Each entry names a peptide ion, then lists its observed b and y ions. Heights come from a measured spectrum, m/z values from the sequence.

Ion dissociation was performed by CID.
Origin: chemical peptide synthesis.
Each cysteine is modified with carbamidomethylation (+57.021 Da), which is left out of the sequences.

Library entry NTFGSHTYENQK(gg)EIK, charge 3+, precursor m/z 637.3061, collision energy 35
216.098 = 10% (b2)
260.197 = 2% (y2)
363.166 = 4% (b3)
373.167 = 1% (b7(2+))
380.222 = 2% (y5(2+))
389.239 = 2% (y3)
420.188 = 2% (b4)
437.243 = 5% (y6(2+))
501.764 = 3% (y7(2+))
507.220 = 17% (b5)
519.220 = 2% (b9(2+))
576.241 = 10% (b10(2+))
583.296 = 11% (y8(2+))
631.377 = 8% (y4)
644.279 = 2% (b6)
702.349 = 4% (y10(2+))
745.326 = 6% (b7)
745.865 = 8% (y11(2+))
759.436 = 8% (y5)
761.339 = 3% (b12(2+))
774.376 = 72% (y12(2+))
825.861 = 75% (b13(2+))
847.910 = 100% (y13(2+))
873.479 = 6% (y6)
882.403 = 2% (b14(2+))
898.434 = 17% (y14(2+))
1002.521 = 3% (y7)
1037.432 = 3% (b9)
1279.534 = 1% (b11)

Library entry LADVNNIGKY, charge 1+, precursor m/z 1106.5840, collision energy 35
367.198 = 5% (y3)
399.224 = 6% (b4)
480.282 = 11% (y4)
513.267 = 3% (b5)
594.325 = 20% (y5)
627.310 = 25% (b6)
708.367 = 30% (y6)
740.394 = 66% (b7)
797.415 = 16% (b8)
807.436 = 100% (y7)
922.463 = 29% (y8)
925.510 = 68% (b9)
993.500 = 3% (y9)

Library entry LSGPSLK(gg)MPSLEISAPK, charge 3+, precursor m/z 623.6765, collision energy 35
201.123 = 5% (b2)
244.166 = 5% (y2)
258.145 = 1% (b3)
315.203 = 6% (y3)
355.198 = 2% (b4)
379.226 = 2% (y7(2+))
399.229 = 3% (b7(2+))
402.235 = 8% (y4)
442.230 = 5% (b5)
464.750 = 11% (b8(2+))
471.269 = 100% (y9(2+))
513.276 = 3% (b9(2+))
515.319 = 17% (y5)
536.789 = 46% (y10(2+))
555.314 = 16% (b6)
556.792 = 30% (b10(2+))
613.334 = 10% (b11(2+))
644.361 = 21% (y6)
657.858 = 26% (y11(2+))
677.855 = 6% (b12(2+))
714.400 = 8% (y12(2+))
734.397 = 4% (b13(2+))
757.445 = 14% (y7)
777.913 = 6% (b14(2+))
797.452 = 19% (b7)
806.442 = 7% (y14(2+))
813.432 = 6% (b15(2+))
834.953 = 35% (y15(2+))
844.477 = 14% (y8)
861.958 = 2% (b16(2+))
878.469 = 32% (y16(2+))
928.492 = 38% (b8)
941.530 = 49% (y9)
1072.571 = 6% (y10)
1112.577 = 2% (b10)

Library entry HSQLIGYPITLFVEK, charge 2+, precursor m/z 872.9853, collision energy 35
353.157 = 4% (b3)
375.224 = 5% (y3)
448.735 = 4% (b8(2+))
466.241 = 18% (b4)
522.292 = 10% (y4)
555.801 = 2% (b10(2+))
579.325 = 37% (b5)
635.376 = 4% (y5)
636.346 = 11% (b6)
685.877 = 5% (b12(2+))
735.411 = 1% (b13(2+))
736.424 = 10% (y6)
799.410 = 35% (b7)
849.508 = 5% (y7)
946.561 = 61% (y8)
1009.547 = 6% (b9)
1109.624 = 21% (y9)
1110.594 = 16% (b10)
1166.646 = 100% (y10)
1223.678 = 7% (b11)
1279.730 = 35% (y11)
1370.747 = 7% (b12)
1392.814 = 17% (y12)
1469.815 = 7% (b13)
1520.872 = 16% (y13)
1598.858 = 5% (b14)
1607.904 = 5% (y14)

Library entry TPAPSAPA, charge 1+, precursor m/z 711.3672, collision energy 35
258.145 = 5% (y3)
270.145 = 1% (b3)
367.198 = 2% (b4)
442.230 = 50% (y5)
454.230 = 12% (b5)
513.267 = 19% (y6)
525.267 = 100% (b6)
610.320 = 2% (y7)
622.320 = 8% (b7)

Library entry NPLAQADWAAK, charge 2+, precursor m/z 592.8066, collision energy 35
212.103 = 11% (b2)
218.150 = 4% (y2)
289.187 = 6% (y3)
325.187 = 21% (b3)
331.169 = 2% (y6(2+))
395.198 = 13% (y7(2+))
396.224 = 51% (b4)
430.717 = 6% (y8(2+))
475.266 = 40% (y4)
487.259 = 51% (y9(2+))
524.283 = 26% (b5)
535.785 = 87% (y10(2+))
661.330 = 49% (y6)
710.347 = 17% (b7)
789.389 = 87% (y7)
860.426 = 100% (y8)
896.426 = 9% (b8)
967.463 = 38% (b9)
973.510 = 21% (y9)
1038.500 = 11% (b10)

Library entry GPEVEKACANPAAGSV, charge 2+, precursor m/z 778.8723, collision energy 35
284.124 = 4% (b3)
333.177 = 3% (y4)
383.193 = 2% (b4)
404.214 = 2% (y5)
501.267 = 71% (y6)
512.235 = 10% (b5)
523.258 = 1% (y11(2+))
528.743 = 5% (b10(2+))
587.780 = 1% (y12(2+))
612.788 = 9% (b12(2+))
615.310 = 26% (y7)
637.314 = 2% (y13(2+))
640.330 = 47% (b6)
648.306 = 39% (b13(2+))
676.817 = 24% (b14(2+))
686.347 = 12% (y8)
701.835 = 2% (y14(2+))
711.367 = 55% (b7)
720.333 = 42% (b15(2+))
750.362 = 1% (y15(2+))
846.377 = 13% (y9)
871.398 = 19% (b8)
917.415 = 14% (y10)
942.435 = 41% (b9)
1045.510 = 13% (y11)
1056.478 = 100% (b10)
1153.531 = 3% (b11)
1174.552 = 14% (y12)
1224.568 = 24% (b12)
1273.620 = 5% (y13)
1295.605 = 10% (b13)
1352.626 = 3% (b14)

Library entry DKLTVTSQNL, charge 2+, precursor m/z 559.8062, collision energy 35
244.129 = 45% (b2)
246.145 = 26% (y2)
279.168 = 8% (b5(2+))
329.692 = 13% (b6(2+))
357.213 = 49% (b3)
373.208 = 6% (b7(2+))
374.203 = 36% (y3)
437.237 = 9% (b8(2+))
458.261 = 68% (b4)
461.235 = 100% (y4)
494.259 = 62% (b9(2+))
502.293 = 13% (y9(2+))
658.377 = 87% (b6)
661.352 = 68% (y6)
745.409 = 25% (b7)
762.399 = 28% (y7)
873.468 = 38% (b8)
875.483 = 36% (y8)
987.511 = 15% (b9)

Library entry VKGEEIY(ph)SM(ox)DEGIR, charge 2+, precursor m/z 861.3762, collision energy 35
345.224 = 9% (y3)
414.235 = 3% (b4)
474.267 = 23% (y4)
543.277 = 7% (b5)
567.233 = 1% (b9(2+))
589.294 = 7% (y5)
590.241 = 4% (y9(2+))
624.746 = 2% (b10(2+))
654.763 = 3% (y10(2+))
656.361 = 11% (b6)
689.268 = 5% (b11(2+))
719.284 = 3% (y11(2+))
736.329 = 7% (y6)
747.795 = 12% (y12(2+))
774.320 = 4% (b13(2+))
811.842 = 100% (y13(2+))
823.361 = 21% (y7)
899.391 = 8% (b7)
986.423 = 5% (b8)
1066.391 = 22% (y8)
1133.458 = 9% (b9)
1179.475 = 15% (y9)
1248.485 = 18% (b10)
1308.518 = 1% (y10)
1377.528 = 6% (b11)
1494.582 = 21% (y12)
1547.634 = 5% (b13)

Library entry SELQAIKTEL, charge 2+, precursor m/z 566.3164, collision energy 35
217.082 = 18% (b2)
261.145 = 3% (y2)
330.166 = 14% (b3)
362.192 = 14% (y3)
401.737 = 5% (y7(2+))
436.248 = 4% (b8(2+))
458.225 = 42% (b4)
490.287 = 97% (y4)
500.769 = 100% (b9(2+))
529.262 = 29% (b5)
603.371 = 35% (y5)
642.346 = 78% (b6)
674.408 = 41% (y6)
770.441 = 13% (b7)
802.467 = 23% (y7)
871.488 = 17% (b8)
915.551 = 16% (y8)
1000.531 = 38% (b9)

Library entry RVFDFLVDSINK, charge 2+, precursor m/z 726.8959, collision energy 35
261.156 = 21% (y2)
374.240 = 4% (y3)
389.716 = 2% (b6(2+))
403.245 = 3% (b3)
439.250 = 5% (b7(2+))
461.272 = 61% (y4)
518.272 = 91% (b4)
540.280 = 3% (b9(2+))
576.299 = 18% (y5)
665.341 = 15% (b5)
675.367 = 9% (y6)
778.425 = 36% (b6)
788.451 = 4% (y7)
877.493 = 39% (b7)
935.520 = 64% (y8)
992.520 = 100% (b8)
1050.547 = 2% (y9)
1079.552 = 25% (b9)
1192.636 = 41% (b10)
1197.615 = 2% (y10)
1296.683 = 2% (y11)
1306.679 = 17% (b11)

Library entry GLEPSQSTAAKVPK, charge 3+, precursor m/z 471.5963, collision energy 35
171.113 = 11% (b2)
300.155 = 7% (b3)
401.245 = 1% (y8(2+))
465.274 = 4% (y9(2+))
508.790 = 1% (y10(2+))
557.317 = 100% (y11(2+))
621.838 = 40% (y12(2+))

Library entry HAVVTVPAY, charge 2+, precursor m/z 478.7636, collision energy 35
182.081 = 6% (y1)
350.171 = 79% (y3)
352.708 = 6% (b7(2+))
388.227 = 7% (b8(2+))
508.288 = 2% (b5)
607.356 = 100% (b6)
775.446 = 16% (b8)